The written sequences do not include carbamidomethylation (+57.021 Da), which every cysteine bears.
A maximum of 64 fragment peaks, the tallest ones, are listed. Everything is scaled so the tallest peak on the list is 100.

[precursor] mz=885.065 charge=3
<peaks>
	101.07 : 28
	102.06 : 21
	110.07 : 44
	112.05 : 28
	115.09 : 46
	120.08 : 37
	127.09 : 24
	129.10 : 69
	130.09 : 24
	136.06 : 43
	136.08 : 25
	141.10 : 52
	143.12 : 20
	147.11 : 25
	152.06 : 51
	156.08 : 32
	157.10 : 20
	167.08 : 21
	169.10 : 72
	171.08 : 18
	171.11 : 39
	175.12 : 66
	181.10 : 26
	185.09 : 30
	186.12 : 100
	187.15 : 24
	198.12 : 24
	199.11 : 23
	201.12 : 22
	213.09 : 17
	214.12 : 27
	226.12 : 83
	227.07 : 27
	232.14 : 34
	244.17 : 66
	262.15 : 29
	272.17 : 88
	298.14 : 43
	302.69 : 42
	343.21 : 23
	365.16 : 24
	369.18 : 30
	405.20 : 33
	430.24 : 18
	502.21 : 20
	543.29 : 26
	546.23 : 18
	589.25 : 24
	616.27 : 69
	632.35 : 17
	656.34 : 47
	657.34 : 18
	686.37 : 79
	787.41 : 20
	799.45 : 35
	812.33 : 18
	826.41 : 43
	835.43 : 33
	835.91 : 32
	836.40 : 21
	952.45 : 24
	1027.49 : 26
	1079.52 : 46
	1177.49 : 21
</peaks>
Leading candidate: APT[+79.9663]ITIDTTAVSPQPQES[+79.9663]PESAPR [50%] / APTIT[+79.9663]IDTTAVSPQPQES[+79.9663]PESAPR [20%] / APTITIDTTAVS[+79.9663]PQPQES[+79.9663]PESAPR [15%]
The site of the modification is ambiguous.
Neutral mass: 2652.173 Da
Identified fragments (top candidate): immonium Q 101.07, immonium E 102.06, a2 141.10, b2 169.10, y1 175.12, y2 272.17, y3 343.21, y4 430.24, b5-H2O 546.23, y10++ 589.25, y6 656.34, y10-H3PO4 1079.52, y10 1177.49

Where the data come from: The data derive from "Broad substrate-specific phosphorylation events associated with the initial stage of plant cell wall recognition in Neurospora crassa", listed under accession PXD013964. This sample is of Neurospora crassa origin. Recorded for this sample: strain: FGSC 2489; genotype: wild type; medium: Vogel's salts, pre-grown on 2% sucrose; treatment: glucomannodextrins; dose: 2 mM; time: 2 minute; extract: IMAC phosphopeptide enrichment. Proteins were proteolysed with trypsin. Measurements were performed with Q Exactive as the instrument.